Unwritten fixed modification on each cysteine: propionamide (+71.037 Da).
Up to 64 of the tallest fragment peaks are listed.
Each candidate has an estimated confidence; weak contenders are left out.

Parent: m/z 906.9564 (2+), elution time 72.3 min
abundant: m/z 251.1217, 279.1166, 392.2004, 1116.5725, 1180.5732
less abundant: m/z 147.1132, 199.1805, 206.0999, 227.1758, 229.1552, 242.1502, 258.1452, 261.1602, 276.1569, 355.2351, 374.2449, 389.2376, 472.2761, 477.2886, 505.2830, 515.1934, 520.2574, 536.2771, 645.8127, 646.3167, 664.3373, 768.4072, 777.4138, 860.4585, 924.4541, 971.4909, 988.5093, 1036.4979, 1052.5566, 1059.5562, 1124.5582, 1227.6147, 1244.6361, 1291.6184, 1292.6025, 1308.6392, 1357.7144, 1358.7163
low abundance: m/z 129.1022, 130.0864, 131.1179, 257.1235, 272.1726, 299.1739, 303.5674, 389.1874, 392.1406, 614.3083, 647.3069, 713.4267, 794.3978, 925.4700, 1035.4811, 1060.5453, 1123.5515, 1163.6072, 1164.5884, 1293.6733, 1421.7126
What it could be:
1. MFLLQGAQM(ox)LQM(ox)LEK, 99%
Mods: oxidation on M9 and oxidation on M12
Share of listed intensity explained: 82%
Neutral mass: 1811.898 Da
Peak identities: 129.1022: y1-H2O; 130.0864: y1-NH3; 147.1132: y1; 199.1805: internal LL-CO; 227.1758: internal LL; 242.1502: internal LQ; 251.1217: a2; 257.1235: internal QGA; 258.1452: y2-H2O; 261.1602: internal FL; 276.1569: y2; 279.1166: b2; 299.1739: internal LQG; 355.2351: internal LLQ; 374.2449: internal FLL; 389.1874: internal QM(ox)L; 389.2376: y3; 392.2004: b3; 472.2761: y4-CH4SO; 477.2886: a4; 505.2830: b4; 536.2771: y4; 645.8127: y11-H2O^2; 646.3167: y5-H2O; 647.3069: y5-NH3; 664.3373: y5; 777.4138: y6; 860.4585: y7-CH4SO; 924.4541: y7; 988.5093: y8-CH4SO; 1035.4811: y8-NH3; 1036.4979: b9; 1059.5562: y9-CH4SO; 1116.5725: y10-CH4SO; 1123.5515: y9; 1180.5732: y10; 1244.6361: y11-CH4SO; 1291.6184: y11-NH3; 1308.6392: y11; 1357.7144: y12-CH4SO; 1358.7163: y12-CH4SO+i; 1421.7126: y12

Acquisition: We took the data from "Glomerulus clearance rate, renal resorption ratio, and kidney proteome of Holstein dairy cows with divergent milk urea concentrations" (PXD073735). The sample material stems from Bos taurus. Sample conditions: strain: German Holstein; material: kidney cortex and medulla; medium: total mixed ration, 15% crude protein. Cleaved with trypsin. Spectra from Q Exactive HF.